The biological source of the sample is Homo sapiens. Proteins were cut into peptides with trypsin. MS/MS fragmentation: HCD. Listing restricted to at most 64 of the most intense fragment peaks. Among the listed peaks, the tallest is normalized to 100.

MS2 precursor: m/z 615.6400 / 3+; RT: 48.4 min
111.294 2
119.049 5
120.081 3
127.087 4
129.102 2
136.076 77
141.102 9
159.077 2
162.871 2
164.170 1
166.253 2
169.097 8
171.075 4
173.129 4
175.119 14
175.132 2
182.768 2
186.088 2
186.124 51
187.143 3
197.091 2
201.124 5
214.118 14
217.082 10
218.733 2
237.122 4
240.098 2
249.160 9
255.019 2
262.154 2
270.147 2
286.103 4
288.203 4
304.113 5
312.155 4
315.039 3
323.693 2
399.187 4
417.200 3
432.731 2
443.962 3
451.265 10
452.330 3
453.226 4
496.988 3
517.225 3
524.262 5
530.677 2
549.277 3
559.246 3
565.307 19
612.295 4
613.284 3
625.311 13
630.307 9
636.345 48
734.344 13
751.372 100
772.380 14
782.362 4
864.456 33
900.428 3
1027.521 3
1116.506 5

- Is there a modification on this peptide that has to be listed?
  Yes, deamidation on N11.

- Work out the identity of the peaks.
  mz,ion
175.119,y1
288.203,y2
451.265,y3
565.307,y4
636.345,y5
751.372,y6
864.456,y7
432.731,y7^2
1027.521,y8
214.118,b2
517.225,b5
630.307,b6
734.344,y6-NH3
197.091,b2-NH3
612.295,b6-H2O
613.284,b6-NH3
186.124,a2
173.129,int. VT-CO
186.088,int. AN
201.124,int. VT
217.082,int. TD
286.103,int. TDS-H2O
304.113,int. TDS
417.200,int. TDSL
136.076,imm(Y)

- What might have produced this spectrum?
  #1 NVTDSLSTYIN[Deamidated]ANYIR (0.99)